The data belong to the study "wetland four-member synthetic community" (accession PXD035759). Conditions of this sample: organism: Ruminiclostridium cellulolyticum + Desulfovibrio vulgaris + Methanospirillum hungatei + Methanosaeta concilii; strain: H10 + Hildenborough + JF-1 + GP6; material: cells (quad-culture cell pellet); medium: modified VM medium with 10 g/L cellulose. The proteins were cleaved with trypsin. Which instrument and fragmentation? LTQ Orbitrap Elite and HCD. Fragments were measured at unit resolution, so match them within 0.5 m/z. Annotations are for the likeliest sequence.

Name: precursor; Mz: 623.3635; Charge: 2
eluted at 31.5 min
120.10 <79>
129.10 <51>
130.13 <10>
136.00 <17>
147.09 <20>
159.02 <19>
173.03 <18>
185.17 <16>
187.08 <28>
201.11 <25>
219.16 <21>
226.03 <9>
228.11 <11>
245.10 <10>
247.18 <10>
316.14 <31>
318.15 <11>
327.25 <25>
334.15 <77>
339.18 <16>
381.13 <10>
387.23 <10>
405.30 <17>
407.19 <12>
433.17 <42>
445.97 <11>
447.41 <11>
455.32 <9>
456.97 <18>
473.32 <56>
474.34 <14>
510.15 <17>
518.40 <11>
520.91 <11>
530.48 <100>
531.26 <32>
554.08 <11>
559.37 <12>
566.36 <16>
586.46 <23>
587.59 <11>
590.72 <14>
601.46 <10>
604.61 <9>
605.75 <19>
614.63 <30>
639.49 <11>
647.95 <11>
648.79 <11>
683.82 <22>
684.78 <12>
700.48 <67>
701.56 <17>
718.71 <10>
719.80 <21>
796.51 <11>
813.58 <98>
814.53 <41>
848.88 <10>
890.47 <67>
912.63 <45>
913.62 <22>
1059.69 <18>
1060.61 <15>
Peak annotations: y1 at 147.09, y4 at 473.32, y5 at 586.46, y6 at 700.48, y7 at 813.58, y8 at 912.63, y8++ at 456.97, y9 at 1059.69, y9++ at 530.48, b2 at 187.08, b3 at 334.15, b4 at 433.17, y1-H2O at 129.10, y4-H2O at 455.32, y7-NH3 at 796.51, b3-H2O at 316.14, a2 at 159.02, a4 at 405.30, parent-H2O++ at 614.63, imm F at 120.10, y4 iso1 at 474.34, y5 iso1 at 587.59, y6 iso1 at 701.56, y7 iso1 at 814.53, y8 iso1 at 913.62, y9 iso1 at 1060.61
Peptide matches:
- GEFVINLPTKK, almost certain
Elemental formula: C58H96N14O16
Share of listed intensity explained: 62%
Cleavages seen: 7 of 10
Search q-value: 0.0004
Source protein: Flavin reductase domain protein FMN-binding (Ccel_2225, B8I4R3)
Residues: 65-75
Organism: Ruminiclostridium cellulolyticum
Measured neutral mass: 1244.712 Da
Residues whose order the peaks leave open: G1-E2, P8-K10